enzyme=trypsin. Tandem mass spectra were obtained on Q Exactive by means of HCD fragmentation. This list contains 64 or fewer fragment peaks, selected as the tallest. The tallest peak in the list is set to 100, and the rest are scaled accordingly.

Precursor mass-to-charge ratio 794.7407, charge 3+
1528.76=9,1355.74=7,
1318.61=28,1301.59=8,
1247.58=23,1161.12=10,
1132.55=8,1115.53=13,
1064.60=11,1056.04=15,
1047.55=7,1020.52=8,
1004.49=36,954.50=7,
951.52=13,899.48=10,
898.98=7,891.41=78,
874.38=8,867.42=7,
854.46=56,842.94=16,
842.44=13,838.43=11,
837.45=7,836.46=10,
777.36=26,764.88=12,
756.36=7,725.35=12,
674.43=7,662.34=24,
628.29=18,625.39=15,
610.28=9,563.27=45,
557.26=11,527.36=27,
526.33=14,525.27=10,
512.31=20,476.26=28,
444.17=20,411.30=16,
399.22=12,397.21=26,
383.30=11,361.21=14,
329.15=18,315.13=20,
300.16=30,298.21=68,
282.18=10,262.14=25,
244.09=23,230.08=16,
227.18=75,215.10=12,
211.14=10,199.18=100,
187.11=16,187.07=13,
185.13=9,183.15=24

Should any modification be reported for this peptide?
No, nothing to report.

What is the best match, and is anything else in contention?
1) LIAIDVNDPIADQLNDVSDVDK [0.99]

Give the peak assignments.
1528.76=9 y14,1355.74=7 ?,
1318.61=28 y12,1301.59=8 y12-17,
1247.58=23 y11,1161.12=10 ?,
1132.55=8 y10,1115.53=13 y10-17,
1064.60=11 b10,1056.04=15 ?,
1047.55=7 ?,1020.52=8 ?,
1004.49=36 y9,954.50=7 ?,
951.52=13 b9,899.48=10 ?,
898.98=7 ?,891.41=78 y8,
874.38=8 y8-17,867.42=7 ?,
854.46=56 b8,842.94=16 ?,
842.44=13 ?,838.43=11 ?,
837.45=7 ?,836.46=10 b8-18,
777.36=26 y7,764.88=12 y14^2,
756.36=7 ?,725.35=12 ?,
674.43=7 ?,662.34=24 y6,
628.29=18 ?,625.39=15 b6,
610.28=9 ?,563.27=45 y5,
557.26=11 ?,527.36=27 ?,
526.33=14 b5,525.27=10 int(PIADQ),
512.31=20 ?,476.26=28 ?,
444.17=20 int(DVND),411.30=16 b4,
399.22=12 int(AIDV),397.21=26 int(DPIA),
383.30=11 a4,361.21=14 y3,
329.15=18 int(DVN),315.13=20 int(ADQ),
300.16=30 int(AID),298.21=68 b3,
282.18=10 int(PIA),262.14=25 y2,
244.09=23 int(DQ),230.08=16 int(ND),
227.18=75 b2,215.10=12 int(DV),
211.14=10 int(PI),199.18=100 a2,
187.11=16 int(VS),187.07=13 int(AD),
185.13=9 int(IA),183.15=24 int(PI-28)